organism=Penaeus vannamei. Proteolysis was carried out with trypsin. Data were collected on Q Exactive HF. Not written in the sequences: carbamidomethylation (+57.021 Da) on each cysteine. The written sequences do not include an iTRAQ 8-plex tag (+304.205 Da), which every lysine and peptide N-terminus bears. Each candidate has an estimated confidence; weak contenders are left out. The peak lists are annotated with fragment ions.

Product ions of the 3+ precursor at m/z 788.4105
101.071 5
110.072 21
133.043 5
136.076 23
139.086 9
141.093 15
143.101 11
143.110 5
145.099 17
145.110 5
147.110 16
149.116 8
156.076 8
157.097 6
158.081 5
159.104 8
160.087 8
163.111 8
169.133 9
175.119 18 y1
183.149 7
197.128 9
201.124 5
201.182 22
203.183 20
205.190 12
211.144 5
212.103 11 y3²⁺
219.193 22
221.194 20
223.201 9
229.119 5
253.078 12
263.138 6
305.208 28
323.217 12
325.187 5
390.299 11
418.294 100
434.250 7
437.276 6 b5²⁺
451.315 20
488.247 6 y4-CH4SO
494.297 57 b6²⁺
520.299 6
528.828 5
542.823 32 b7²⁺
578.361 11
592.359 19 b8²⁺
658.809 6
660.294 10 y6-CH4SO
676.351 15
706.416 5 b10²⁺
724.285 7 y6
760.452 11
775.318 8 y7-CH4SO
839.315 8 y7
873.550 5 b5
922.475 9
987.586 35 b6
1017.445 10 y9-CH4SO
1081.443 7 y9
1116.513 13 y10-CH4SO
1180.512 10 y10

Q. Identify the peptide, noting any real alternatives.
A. RIEVANPVVELDGDEM[+15.9949]TR
Posterior probability: 0.99

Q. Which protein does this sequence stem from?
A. Isocitrate dehydrogenase [NADP] (C7M84_023456, A0A3R7SZS6), residues 38 to 55.